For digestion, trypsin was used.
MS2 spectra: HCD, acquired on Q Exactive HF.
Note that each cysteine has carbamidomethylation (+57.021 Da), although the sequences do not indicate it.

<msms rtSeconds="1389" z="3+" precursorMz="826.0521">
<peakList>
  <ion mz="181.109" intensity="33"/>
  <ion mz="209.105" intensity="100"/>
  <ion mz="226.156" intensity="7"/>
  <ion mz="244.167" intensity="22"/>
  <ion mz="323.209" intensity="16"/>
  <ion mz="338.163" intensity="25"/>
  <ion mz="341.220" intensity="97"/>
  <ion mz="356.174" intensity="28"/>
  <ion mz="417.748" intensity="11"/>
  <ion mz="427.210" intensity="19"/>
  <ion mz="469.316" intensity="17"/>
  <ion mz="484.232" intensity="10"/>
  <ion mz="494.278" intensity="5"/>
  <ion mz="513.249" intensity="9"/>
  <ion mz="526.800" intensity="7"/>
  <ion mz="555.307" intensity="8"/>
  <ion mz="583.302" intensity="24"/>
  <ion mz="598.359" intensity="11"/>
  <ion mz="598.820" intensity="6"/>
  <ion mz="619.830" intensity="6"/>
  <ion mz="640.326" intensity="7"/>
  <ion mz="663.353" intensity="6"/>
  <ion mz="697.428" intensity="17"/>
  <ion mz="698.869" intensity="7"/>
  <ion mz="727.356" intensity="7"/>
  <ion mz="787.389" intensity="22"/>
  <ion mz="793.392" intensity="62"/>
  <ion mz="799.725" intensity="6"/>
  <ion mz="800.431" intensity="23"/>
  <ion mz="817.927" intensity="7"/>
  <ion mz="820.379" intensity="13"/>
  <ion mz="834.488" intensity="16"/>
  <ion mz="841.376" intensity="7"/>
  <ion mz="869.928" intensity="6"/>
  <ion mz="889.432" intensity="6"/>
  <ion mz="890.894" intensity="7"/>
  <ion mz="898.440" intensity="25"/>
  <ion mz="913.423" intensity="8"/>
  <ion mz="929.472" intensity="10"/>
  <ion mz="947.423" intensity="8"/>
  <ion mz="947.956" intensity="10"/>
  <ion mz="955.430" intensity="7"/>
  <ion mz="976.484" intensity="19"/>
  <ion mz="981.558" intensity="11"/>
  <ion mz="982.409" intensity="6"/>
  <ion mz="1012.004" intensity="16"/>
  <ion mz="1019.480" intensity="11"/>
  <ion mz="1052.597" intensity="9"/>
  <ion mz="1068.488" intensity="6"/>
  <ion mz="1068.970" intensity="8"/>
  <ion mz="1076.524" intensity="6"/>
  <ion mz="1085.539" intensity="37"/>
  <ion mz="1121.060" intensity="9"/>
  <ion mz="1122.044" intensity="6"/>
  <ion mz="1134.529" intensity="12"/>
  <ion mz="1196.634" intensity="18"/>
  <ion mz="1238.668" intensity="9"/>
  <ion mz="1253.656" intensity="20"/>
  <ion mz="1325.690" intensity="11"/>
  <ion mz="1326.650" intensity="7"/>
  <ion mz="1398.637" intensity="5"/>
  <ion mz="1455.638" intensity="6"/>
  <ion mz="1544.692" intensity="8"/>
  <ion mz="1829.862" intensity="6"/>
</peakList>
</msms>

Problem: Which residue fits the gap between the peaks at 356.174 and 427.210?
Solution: With a residue mass of 71.037, alanine (A) matches the gap of 71.036.

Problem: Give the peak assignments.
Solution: {"a2": 181.109, "b2": 209.105, "y2-H2O": 226.156, "y2": 244.167, "y3-H2O": 323.209, "b3-H2O": 338.163, "y3": 341.220, "b3": 356.174, "y7++": 417.748, "b4": 427.210, "y4": 469.316, "b5": 484.232, "int. HVEK": 494.278, "int. FHVE": 513.249, "y9++": 526.800, "a6": 555.307, "b6": 583.302, "y5": 598.359, "y11++": 619.830, "b7": 640.326, "y12++": 663.353, "y6": 697.428, "y13++": 698.869, "b8": 727.356, "parent-H3PO4+++": 793.392, "parent-NH3+++": 820.379, "y7": 834.488, "b18-H3PO4++": 841.376, "y17-H3PO4++": 869.928, "y18-H3PO4++": 898.440, "b10": 913.423, "y18++": 947.423, "b20-H3PO4++": 955.430, "y20-H3PO4++": 976.484, "y8": 981.558, "y21-H3PO4++": 1012.004, "b21-H3PO4++": 1019.480, "y9": 1052.597, "y22-H3PO4++": 1085.539, "y23-H3PO4++": 1121.060, "y22++": 1134.529, "y11": 1238.668, "y12": 1325.690, "b17-H3PO4": 1544.692}

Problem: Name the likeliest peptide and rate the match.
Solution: HAFAGVGSGES(ph)ASGEAFHVEKPPK (confidence 98%)

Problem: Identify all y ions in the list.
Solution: y2, y3, y4, y5, y6, y7, y8, y9, y11, y12, y13, y18 and y22.